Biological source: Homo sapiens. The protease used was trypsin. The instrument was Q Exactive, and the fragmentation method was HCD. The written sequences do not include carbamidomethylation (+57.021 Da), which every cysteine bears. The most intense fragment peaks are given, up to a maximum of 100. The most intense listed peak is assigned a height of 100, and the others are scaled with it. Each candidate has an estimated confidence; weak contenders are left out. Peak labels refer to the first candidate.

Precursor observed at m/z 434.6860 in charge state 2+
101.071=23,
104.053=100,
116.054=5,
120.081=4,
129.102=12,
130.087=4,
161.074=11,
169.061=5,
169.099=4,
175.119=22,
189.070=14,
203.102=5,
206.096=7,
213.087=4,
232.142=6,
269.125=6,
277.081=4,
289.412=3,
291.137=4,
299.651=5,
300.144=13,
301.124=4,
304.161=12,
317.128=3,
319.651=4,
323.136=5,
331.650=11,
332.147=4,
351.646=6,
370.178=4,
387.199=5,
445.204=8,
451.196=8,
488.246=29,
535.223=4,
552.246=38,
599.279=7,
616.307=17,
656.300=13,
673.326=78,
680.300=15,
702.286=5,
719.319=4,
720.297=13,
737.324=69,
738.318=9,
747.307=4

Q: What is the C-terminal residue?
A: R, arginine.

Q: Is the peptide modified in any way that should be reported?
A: Yes, the peptide has oxidation on M5.

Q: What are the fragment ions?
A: 175.119: y1 +R; 304.161: y2 +E; 451.196: y3 +M(ox); 552.246: y4 +T; 680.300: y5 +Q; 737.324: y6 +G; 189.070: b2 +MG; 317.128: b3 +Q; 387.199: y3-CH4SO; 488.246: y4-CH4SO; 535.223: y4-NH3; 616.307: y5-CH4SO; 331.650: y5-H2O^2; 673.326: y6-CH4SO; 719.319: y6-H2O; 720.297: y6-NH3; 161.074: a2; 101.071: Q immonium; 104.053: M immonium

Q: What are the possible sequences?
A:
#1 MGQTM(ox)ER (firm)

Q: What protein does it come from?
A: Heterogeneous nuclear ribonucleoprotein M (HNRNPM, P52272), residues 472 to 478.